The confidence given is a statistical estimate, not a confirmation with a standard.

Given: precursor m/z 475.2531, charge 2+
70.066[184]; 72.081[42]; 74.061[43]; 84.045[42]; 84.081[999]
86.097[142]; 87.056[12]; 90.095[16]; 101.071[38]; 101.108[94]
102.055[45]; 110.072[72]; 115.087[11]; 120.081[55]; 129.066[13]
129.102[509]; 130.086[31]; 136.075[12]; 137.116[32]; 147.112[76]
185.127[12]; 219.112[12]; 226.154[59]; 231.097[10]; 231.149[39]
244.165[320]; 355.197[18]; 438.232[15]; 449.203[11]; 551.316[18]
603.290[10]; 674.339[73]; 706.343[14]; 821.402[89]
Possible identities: {"KFAETQ[Deamidated]PK": 0.99}
Elemental formula: C43H68N10O14; Theoretical neutral mass: 948.4916 Da; Error: -0.0 ppm; Intensity explained: 84%; Cleavages seen: 5 of 7; Protein's organism: Homo sapiens; Measured neutral mass: 948.492 Da; Stretches of unproven order: E4-Q6
Ions assigned:
70.066[184] = imm. P; 72.081[42] = ?; 74.061[43] = imm. T; 84.045[42] = imm. E-H2O; 84.081[999] = imm. K-NH3
86.097[142] = ?; 87.056[12] = ?; 90.095[16] = ?; 101.071[38] = ?; 101.108[94] = a1
102.055[45] = imm. E; 110.072[72] = ?; 115.087[11] = ?; 120.081[55] = imm. F; 129.066[13] = ?
129.102[509] = y1-H2O; 130.086[31] = y1-NH3; 136.075[12] = ?; 137.116[32] = ?; 147.112[76] = y1
185.127[12] = ?; 219.112[12] = ?; 226.154[59] = y2-H2O; 231.097[10] = ?; 231.149[39] = ?
244.165[320] = y2; 355.197[18] = y3-H2O; 438.232[15] = ?; 449.203[11] = internal-FAET; 551.316[18] = ?
603.290[10] = y5; 674.339[73] = y6; 706.343[14] = b6; 821.402[89] = y7

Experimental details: Sample organism: Homo sapiens. Enzyme used for proteolysis: trypsin. Fragmentation | HCD.